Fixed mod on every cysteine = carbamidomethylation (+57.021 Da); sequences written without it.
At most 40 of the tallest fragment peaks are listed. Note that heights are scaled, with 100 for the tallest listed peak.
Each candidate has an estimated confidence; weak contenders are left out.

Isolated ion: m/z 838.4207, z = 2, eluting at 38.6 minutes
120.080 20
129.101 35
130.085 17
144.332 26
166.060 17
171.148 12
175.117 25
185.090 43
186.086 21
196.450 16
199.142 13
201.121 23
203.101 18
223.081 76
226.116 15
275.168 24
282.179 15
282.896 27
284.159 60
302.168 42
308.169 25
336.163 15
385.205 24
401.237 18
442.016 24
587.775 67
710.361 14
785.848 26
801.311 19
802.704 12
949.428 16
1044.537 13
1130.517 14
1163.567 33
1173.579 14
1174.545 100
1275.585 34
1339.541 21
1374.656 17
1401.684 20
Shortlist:
1) TTVVTPQSECQAVGAK (90%)
Intensity explained: 53%; Bonds covered: 6 of 15; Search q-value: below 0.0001; Source protein: Nuclear FMR1 interacting protein 2 (A0A671VKM3); Species: Sparus aurata; Observed mass: 1674.827 Da
Explained peaks: 129.101 y1-H2O | 130.085 y1-NH3 | 171.148 VV-CO internal | 185.090 b2-H2O | 199.142 VV internal | 201.121 y2-NH3 | 203.101 b2 | 226.116 PQ internal | 275.168 y3 | 284.159 b3-H2O | 302.168 b3 | 401.237 b4 | 587.775 y11++ | 710.361 b7-NH3 | 949.428 y9 | 1174.545 y11 | 1275.585 y12 | 1374.656 y13

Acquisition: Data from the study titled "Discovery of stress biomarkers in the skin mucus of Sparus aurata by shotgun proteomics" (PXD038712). The sample was obtained from Sparus aurata. Recorded for this sample: material: skin mucus; treatment: repeated net-handling. Enzyme: trypsin. Spectrometer: Q Exactive.